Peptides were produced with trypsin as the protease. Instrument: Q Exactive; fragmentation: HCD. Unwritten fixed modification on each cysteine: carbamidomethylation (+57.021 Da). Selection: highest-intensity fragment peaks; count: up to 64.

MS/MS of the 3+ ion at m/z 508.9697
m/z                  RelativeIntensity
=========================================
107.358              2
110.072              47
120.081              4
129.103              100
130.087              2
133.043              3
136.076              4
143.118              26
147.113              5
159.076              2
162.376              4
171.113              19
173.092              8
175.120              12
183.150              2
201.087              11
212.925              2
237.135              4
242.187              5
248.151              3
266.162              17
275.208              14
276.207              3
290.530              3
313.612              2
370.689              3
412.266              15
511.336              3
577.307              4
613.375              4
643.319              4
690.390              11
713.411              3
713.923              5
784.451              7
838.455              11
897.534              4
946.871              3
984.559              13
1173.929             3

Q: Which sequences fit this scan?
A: VAELKSLCIVHKK
Estimated confidence: 0.99
Other possibilities: -

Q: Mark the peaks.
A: y(1)-H2O = 129.103; imm(H) = 110.072; a(2) = 143.118; b(2) = 171.113; int. HK = 266.162; y(3) = 412.266; y(2) = 275.208; y(8) = 984.559; int. AE = 201.087; int. AE-CO = 173.092; y(6) = 784.451; y(1) = 147.113; int. LK = 242.187; y(10)^2 = 613.375; y(7) = 897.534; int. VH = 237.135; y(12)^2 = 713.411; imm(C(cam)) = 133.043; y(4) = 511.336; y(1)-NH3 = 130.087

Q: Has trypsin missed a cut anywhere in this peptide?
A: Missed sites: 2, after K5 and K12.

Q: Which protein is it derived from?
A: Albumin 2 (alb2, Q03156), residues 211 to 223.

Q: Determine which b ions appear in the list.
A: b2.

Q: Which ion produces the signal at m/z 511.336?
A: The ion at m/z 511.336 is y(4), corresponding to the last 4 residues (VHKK), charge 1+.